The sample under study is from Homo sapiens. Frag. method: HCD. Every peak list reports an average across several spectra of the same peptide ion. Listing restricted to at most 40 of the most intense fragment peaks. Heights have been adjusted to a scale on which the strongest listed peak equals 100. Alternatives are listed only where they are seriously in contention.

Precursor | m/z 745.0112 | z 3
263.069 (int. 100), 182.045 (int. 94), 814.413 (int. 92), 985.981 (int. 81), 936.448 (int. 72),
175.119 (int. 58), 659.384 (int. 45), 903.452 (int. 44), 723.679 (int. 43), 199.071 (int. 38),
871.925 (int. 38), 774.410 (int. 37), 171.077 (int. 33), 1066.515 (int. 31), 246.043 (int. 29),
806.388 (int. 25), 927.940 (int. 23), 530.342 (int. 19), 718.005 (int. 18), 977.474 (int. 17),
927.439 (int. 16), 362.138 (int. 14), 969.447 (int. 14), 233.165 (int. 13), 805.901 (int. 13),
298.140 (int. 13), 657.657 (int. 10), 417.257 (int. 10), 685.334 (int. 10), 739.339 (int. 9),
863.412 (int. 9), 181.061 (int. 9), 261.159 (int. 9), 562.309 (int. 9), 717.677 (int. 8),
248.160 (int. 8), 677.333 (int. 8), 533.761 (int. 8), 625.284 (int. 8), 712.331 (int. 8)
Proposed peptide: DM(ox)VEDYRNKYEDEINKR
Est. probability: 99%
Matched intensity: 74%; Protein: Keratin, type II cytoskeletal 1 (KRT1, P04264); Residues: 261-277; Order not fixed by the main ion series: D1-M2, Y6-K9, N15-K16
Annotation: y1 +R at 175.119, y3 +NK at 417.257, y4 +I at 530.342, y5 +E at 659.384, y6 +D at 774.410, y7 +E at 903.452, y8 +Y at 1066.515, y8^2+ at 533.761, y12^2+ at 814.413, y13^2+ +D at 871.925, y14^2+ +E at 936.448, y15^2+ +V at 985.981, y15^3+ at 657.657, b2 +DM(ox) at 263.069, b3 +V at 362.138, y12-NH3^2+ at 805.901, y13-NH3^2+ at 863.412, y14-H2O^2+ at 927.439, y14-NH3^2+ at 927.940, y15-NH3^2+ at 977.474, b2-CH4SO at 199.071, b3-CH4SO at 298.140, precursor-CH4SO^3+ at 723.679, precursor-NH3^3+ at 739.339, internal YRNK at 562.309